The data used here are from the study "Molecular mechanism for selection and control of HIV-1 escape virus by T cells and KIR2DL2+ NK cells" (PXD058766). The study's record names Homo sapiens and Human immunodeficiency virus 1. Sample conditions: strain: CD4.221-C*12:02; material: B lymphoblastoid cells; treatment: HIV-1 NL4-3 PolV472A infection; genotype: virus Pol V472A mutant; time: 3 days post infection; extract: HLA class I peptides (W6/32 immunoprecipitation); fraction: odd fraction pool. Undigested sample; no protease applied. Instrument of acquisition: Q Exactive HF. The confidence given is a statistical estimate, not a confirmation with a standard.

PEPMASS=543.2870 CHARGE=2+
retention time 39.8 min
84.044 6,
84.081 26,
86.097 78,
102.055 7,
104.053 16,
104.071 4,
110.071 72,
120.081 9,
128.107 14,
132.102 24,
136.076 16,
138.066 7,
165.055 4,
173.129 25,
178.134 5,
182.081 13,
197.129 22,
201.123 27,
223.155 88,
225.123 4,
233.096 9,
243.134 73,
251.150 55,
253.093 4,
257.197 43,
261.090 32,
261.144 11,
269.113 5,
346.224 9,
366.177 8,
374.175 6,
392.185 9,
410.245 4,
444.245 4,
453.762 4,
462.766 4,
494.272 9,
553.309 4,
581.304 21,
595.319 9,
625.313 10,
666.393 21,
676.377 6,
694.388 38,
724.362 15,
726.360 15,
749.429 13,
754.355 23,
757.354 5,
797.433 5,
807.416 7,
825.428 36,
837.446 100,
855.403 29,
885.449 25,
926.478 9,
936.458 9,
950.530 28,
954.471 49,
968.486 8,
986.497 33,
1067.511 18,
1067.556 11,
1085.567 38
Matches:
* VTKDHIMEI	secure
Share of listed intensity explained: 67%; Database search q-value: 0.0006; Species: Homo sapiens; Observed mass: 1084.559 Da
What each peak is: int HI-CO 223.155, imm(L/I) 86.097, y2-H2O 243.134, imm(H) 110.071, int HI 251.150, b8 954.471, precursor 1085.567, b6 694.388, b7 825.428, y8 986.497, int ME 261.090, b2 201.123, imm(K-NH3) 84.081, a2 173.129, y7 885.449, y1 132.102, a6 666.393, b5 581.304, imm(M) 104.053, y2 261.144, a8 926.478, y3 392.185, int ME-CO 233.096, int KDHI 494.272, b8-H2O 936.458, int DHI 366.177, y8-H2O 968.486, b7-H2O 807.416, imm(E) 102.055, y3-H2O 374.175, imm(E-H2O) 84.044, b6-H2O 676.377, a7 797.433, y6 757.354, a5 553.309, int DH 253.093, b4 444.245